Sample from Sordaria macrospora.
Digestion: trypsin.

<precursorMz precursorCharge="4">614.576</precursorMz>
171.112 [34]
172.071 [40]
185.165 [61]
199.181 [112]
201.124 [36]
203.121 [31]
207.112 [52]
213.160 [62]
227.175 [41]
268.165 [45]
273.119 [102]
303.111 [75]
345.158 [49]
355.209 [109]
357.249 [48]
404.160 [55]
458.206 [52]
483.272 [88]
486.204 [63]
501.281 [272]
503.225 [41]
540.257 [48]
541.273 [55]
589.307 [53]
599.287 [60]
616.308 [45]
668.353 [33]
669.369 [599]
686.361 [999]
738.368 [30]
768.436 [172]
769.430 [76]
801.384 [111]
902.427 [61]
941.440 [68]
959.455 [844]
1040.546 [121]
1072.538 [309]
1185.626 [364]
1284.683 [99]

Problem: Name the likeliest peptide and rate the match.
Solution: KVWSPAVTGNMVLIGTDPSFHAK (0.99)

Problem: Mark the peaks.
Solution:
- y6, 686.361
- y9, 959.455
- b6, 669.369
- y11, 1185.626
- y10, 1072.538
- b4, 501.281
- b7, 768.436
- b10, 1040.546
- internal-LI-CO, 199.181
- y7, 801.384
- y3, 355.209
- internal-TGN, 273.119
- y12, 1284.683
- b4-H2O, 483.272
- internal-GNM, 303.111
- y9-H2O, 941.440
- internal-VL, 213.160
- y8, 902.427
- internal-VL-CO, 185.165
- internal-TGNM, 404.160
- y5, 589.307
- internal-NMV, 345.158
- internal-PSFHA, 540.257
- internal-PAV, 268.165
- internal-LI, 227.175
- internal-GN, 172.071
- y2-NH3, 201.124
- internal-AV, 171.112
- y6-H2O, 668.353

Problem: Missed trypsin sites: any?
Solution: 1 skipped, after K1.